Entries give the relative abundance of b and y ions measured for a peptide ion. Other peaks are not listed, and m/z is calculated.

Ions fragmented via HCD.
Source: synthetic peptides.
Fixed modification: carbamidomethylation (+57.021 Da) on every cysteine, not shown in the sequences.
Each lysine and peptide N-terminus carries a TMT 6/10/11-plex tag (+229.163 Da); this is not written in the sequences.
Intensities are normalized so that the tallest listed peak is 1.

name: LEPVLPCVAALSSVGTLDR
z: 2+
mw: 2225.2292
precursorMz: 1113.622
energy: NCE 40
1883.9895; 0.070 <y18>
1754.9469; 0.440 <y17>
1657.8942; 0.040 <y16>
1558.8258; 0.150 <y15>
1445.7417; 0.750 <y14>
1392.8123; 0.010 <b11>
1348.6890; 0.060 <y13>
1279.7281; 0.030 <b10>
1208.6910; 0.030 <b9>
1188.6583; 0.080 <y12>
1137.6539; 0.020 <b8>
1089.5898; 0.140 <y11>
1038.5856; 0.050 <b7>
1018.5527; 0.090 <y10>
947.5156; 0.070 <y9>
834.4316; 0.100 <y8>
781.5021; 0.460 <b5>
747.3995; 0.050 <y7>
668.4180; 0.540 <b4>
660.3675; 0.050 <y6>
569.3496; 0.280 <b3>
561.2991; 0.080 <y5>
504.2776; 0.030 <y4>
472.2969; 1.000 <b2>
403.2299; 0.030 <y3>
343.2543; 0.640 <b1>
290.1459; 0.030 <y2>
175.1190; 0.360 <y1>

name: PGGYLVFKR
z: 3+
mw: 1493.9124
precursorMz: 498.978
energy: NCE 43
1168.7040; 0.130 <y8>
1054.6610; 0.040 <y6>
963.5501; 0.060 <b7>
891.5977; 0.080 <y5>
816.4817; 0.180 <b6>
778.5137; 0.110 <y4>
717.4133; 0.510 <b5>
679.4453; 0.120 <y3>
604.3292; 1.000 <b4>
584.8557; 0.190 <y8(2+)>
556.3449; 0.060 <y7(2+)>
532.3768; 0.030 <y2>
527.8342; 0.020 <y6(2+)>
446.3025; 0.040 <y5(2+)>
441.2659; 0.570 <b3>
389.7605; 0.060 <y4(2+)>
384.2444; 0.090 <b2>
340.2263; 0.040 <y3(2+)>
266.6920; 0.050 <y2(2+)>
175.1190; 0.850 <y1>

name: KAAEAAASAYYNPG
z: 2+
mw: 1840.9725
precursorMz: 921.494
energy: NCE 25
1669.8950; 0.030 <b12>
1555.8521; 0.040 <b11>
1392.7887; 0.050 <b10>
1229.7255; 0.040 <b9>
1158.6884; 0.020 <b8>
1071.6562; 0.030 <b7>
1000.6191; 0.020 <b6>
929.5820; 0.020 <b5>
883.9775; 0.020 <b13(2+)>
858.5449; 0.010 <b4>
835.4511; 1.000 <b12(2+)>
778.4297; 0.390 <b11(2+)>
696.8980; 0.460 <b10(2+)>
615.3663; 0.250 <b9(2+)>
613.2617; 0.010 <y5>
587.4281; 0.010 <b1>
579.8478; 0.060 <b8(2+)>
536.3318; 0.040 <b7(2+)>
450.1983; 0.020 <y4>
287.1350; 0.110 <y3>
173.0921; 0.240 <y2>

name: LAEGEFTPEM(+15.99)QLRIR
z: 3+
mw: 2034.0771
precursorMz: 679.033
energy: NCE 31
977.5141; 0.667 <b7>
930.9900; 0.167 <b14(2+)>
876.4664; 0.500 <b6>
729.3980; 1.000 <b5>
653.8505; 0.167 <y10(2+)>
543.3340; 0.333 <b3>
416.7447; 0.167 <y6(2+)>
343.2543; 0.333 <b1>
175.1190; 0.500 <y1>

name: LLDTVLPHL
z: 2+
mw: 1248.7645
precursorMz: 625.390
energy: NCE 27
981.6182; 0.020 <b7>
884.5654; 0.750 <b6>
771.4814; 0.250 <b5>
679.4138; 0.060 <y6>
672.4130; 0.050 <b4>
571.3653; 0.110 <b3>
559.8422; 0.420 <b8(2+)>
479.2976; 0.070 <y4>
456.3383; 0.010 <b2>
366.2136; 1.000 <y3>
343.2543; 0.020 <b1>
269.1608; 0.130 <y2>

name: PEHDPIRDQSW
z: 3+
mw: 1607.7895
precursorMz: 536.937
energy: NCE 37
1016.4796; 0.070 <y8>
918.4882; 0.020 <b6>
901.4526; 0.850 <y7>
805.4042; 0.030 <b5>
804.3999; 0.100 <y6>
708.3514; 0.550 <b4>
702.8571; 0.060 <b10(2+)>
691.3158; 0.100 <y5>
659.3411; 0.090 <b9(2+)>
595.3118; 0.140 <b8(2+)>
593.3245; 0.160 <b3>
537.7983; 0.020 <b7(2+)>
456.2656; 1.000 <b2>
403.2057; 0.020 <b5(2+)>
354.6794; 0.390 <b4(2+)>
297.1659; 0.400 <b3(2+)>
292.1292; 0.060 <y2>
205.0972; 0.250 <y1>

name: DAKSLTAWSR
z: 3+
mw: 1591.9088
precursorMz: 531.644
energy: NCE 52
860.5242; 0.020 <b4>
820.4312; 0.080 <y7>
773.4922; 0.020 <b3>
733.3992; 0.050 <y6>
624.8668; 0.040 <y9(2+)>
620.3151; 0.120 <y5>
573.3502; 0.040 <b7(2+)>
537.8316; 0.190 <b6(2+)>
519.2674; 0.150 <y4>
487.3078; 0.310 <b5(2+)>
448.2303; 0.120 <y3>
430.7657; 0.500 <b4(2+)>
416.2343; 0.240 <b2>
387.2497; 0.180 <b3(2+)>
345.1971; 0.840 <b1>
262.1510; 0.210 <y2>
175.1190; 1.000 <y1>